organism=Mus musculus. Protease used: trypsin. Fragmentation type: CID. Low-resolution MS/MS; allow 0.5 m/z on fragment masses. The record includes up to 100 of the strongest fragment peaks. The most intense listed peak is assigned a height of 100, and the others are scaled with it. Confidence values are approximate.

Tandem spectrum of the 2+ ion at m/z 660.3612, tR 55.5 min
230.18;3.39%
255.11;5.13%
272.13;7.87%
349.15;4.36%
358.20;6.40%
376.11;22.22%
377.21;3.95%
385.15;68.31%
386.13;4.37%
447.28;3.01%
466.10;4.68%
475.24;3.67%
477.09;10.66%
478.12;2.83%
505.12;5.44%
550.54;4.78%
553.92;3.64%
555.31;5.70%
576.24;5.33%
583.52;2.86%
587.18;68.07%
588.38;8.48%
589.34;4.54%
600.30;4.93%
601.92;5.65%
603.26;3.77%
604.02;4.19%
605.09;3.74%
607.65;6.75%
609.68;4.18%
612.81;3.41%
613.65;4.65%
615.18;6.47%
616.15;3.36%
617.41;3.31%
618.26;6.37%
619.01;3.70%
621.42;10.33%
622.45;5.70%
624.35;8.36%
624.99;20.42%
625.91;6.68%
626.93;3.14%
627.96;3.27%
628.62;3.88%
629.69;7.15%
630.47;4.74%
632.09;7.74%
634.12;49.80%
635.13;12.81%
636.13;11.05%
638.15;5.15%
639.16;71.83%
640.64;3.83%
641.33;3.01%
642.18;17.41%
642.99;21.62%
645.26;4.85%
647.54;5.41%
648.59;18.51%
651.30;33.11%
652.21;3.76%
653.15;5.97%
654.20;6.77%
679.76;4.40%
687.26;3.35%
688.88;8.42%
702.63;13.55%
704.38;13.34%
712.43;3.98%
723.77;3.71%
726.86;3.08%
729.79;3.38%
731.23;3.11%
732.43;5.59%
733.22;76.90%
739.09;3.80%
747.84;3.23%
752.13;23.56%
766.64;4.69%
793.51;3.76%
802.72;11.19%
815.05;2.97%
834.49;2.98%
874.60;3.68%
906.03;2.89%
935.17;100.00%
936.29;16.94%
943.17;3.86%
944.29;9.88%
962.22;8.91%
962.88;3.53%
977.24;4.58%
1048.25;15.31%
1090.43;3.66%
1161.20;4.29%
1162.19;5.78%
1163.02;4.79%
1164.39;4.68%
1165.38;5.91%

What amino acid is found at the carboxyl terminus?
Arginine, i.e. R.

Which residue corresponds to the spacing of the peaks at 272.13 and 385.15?
For a gap of 113.02, the match is leucine or isoleucine (L/I), with residue mass 113.08.

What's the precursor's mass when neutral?
1318.708 Da [(m/z − 1.00728) × 2].

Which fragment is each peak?
272.13: y_2; 385.15: y_3; 587.18: y_5; 962.22: y_8; 358.20: b_1; 505.12: b_2; 618.26: b_3; 733.22: b_4; 935.17: b_6; 1048.25: b_7; 944.29: y_8-H2O; 600.30: b_3-H2O; 477.09: a_2; 651.30: precursor-H2O++; 386.13: y_3 isotope; 936.29: b_6 isotope

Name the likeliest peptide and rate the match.
[TMT6plex]-QFLDSDIPR [95%]

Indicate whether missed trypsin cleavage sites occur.
Zero missed sites.

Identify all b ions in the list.
b1, b2, b3, b4, b6 and b7.

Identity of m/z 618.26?
The peak at m/z 618.26 belongs to b_3, i.e. the first 3 residues (QFL), charge 1+.